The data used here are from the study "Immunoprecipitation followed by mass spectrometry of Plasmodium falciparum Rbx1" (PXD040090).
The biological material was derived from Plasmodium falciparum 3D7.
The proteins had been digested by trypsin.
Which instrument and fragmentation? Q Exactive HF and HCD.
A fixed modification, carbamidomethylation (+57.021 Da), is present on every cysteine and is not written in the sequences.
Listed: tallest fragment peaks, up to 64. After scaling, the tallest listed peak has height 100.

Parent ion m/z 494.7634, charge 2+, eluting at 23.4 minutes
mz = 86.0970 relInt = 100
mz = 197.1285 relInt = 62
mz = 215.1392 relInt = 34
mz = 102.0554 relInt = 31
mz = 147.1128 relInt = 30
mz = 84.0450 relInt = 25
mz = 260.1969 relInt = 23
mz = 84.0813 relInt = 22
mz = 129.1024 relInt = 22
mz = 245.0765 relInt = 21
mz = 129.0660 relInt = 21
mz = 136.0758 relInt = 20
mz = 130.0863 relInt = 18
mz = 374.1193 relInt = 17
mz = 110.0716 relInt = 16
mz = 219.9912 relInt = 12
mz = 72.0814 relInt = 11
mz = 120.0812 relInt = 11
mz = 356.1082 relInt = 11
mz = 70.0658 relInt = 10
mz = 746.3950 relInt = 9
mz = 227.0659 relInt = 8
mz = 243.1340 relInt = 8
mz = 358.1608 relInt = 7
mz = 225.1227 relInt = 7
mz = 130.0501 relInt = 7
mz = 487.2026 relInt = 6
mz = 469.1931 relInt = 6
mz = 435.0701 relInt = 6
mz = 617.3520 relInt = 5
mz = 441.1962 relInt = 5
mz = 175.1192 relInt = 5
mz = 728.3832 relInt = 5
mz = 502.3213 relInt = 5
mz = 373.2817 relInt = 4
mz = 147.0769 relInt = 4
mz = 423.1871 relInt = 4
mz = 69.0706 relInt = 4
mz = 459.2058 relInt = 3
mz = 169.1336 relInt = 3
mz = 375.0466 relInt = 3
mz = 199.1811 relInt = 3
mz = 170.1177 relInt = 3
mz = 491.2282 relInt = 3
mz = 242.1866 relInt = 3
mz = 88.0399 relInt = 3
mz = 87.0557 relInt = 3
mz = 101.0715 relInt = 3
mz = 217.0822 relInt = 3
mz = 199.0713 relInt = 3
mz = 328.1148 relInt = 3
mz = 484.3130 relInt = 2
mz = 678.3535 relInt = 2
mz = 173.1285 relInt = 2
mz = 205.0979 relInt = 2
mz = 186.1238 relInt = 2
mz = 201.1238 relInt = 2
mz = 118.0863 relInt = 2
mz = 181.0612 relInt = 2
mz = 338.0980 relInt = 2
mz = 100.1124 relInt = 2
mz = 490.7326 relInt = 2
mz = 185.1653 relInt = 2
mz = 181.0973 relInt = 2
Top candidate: EIEDEIIK
Probability: 0.99
Lower-ranked matches: nothing close
Chemical formula: C43H73N9O17; Precursor error: -0.2 ppm; Intensity explained: 64%; Backbone bonds with an ion: 6 of 7; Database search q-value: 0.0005; Protein: 26S proteasome regulatory subunit RPN6 (PF3D7_1402300, Q8IM66); Residues: 13-20; Organism: Plasmodium falciparum; Order not shown by the fragments: E1-I2
Fragment matches: imm E-H2O 84.0450; imm K-NH3 84.0813; imm L/I 86.0970; imm D 88.0399; a1 102.0554; y1-H2O 129.1024; y1-NH3 130.0863; y1 147.1128; a2 215.1392; int ED-CO 217.0822; b2-H2O 225.1227; int ED-H2O 227.0659; y2-H2O 242.1866; b2 243.1340; int ED 245.0765; y2 260.1969; int EDE-H2O 356.1082; int IED 358.1608; y3 373.2817; int EDE 374.1193; a4 459.2058; b4-H2O 469.1931; y4-H2O 484.3130; b4 487.2026; y4 502.3213; y5 617.3520; y6-H2O 728.3832; y6 746.3950